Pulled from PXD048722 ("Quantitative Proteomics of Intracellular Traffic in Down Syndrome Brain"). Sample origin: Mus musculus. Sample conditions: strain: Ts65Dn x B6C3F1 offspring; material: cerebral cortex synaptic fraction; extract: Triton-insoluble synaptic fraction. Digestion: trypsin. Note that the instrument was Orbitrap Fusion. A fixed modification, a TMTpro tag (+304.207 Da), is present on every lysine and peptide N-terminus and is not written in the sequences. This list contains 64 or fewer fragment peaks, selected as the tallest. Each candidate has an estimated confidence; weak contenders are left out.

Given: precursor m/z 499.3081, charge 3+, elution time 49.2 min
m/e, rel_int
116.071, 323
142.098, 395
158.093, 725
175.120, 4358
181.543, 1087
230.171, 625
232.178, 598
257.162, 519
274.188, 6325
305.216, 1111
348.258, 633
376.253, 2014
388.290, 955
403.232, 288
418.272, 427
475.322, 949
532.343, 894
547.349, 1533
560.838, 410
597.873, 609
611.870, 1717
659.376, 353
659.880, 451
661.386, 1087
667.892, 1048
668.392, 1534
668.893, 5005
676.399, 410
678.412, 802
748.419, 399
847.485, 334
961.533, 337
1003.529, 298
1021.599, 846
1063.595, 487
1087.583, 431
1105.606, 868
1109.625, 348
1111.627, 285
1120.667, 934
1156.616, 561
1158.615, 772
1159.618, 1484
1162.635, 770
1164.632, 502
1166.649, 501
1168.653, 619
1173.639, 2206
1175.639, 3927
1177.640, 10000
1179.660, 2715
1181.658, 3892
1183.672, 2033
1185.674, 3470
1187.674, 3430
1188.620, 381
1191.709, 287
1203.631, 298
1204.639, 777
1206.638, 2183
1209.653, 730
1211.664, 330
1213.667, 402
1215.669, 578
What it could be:
#1 AVGEKEVR: very strong
Error: +0.6 ppm; Observed mass: 1494.902 Da; Order not fixed by the main ion series: none
Fragment assignments: 274.19 = y2; 175.12 = y1; 376.25 = b1; 611.87 = b6²⁺; 547.35 = b5²⁺; 305.22 = whole tag; 661.39 = b4; 475.32 = b2; 1120.67 = y7; 532.34 = b3; 1021.60 = y6; 158.09 = y1-NH3; 348.26 = a1; 257.16 = y2-NH3; 418.27 = y4²⁺; 560.84 = y7²⁺; 748.42 = int. GEKE; 403.23 = y3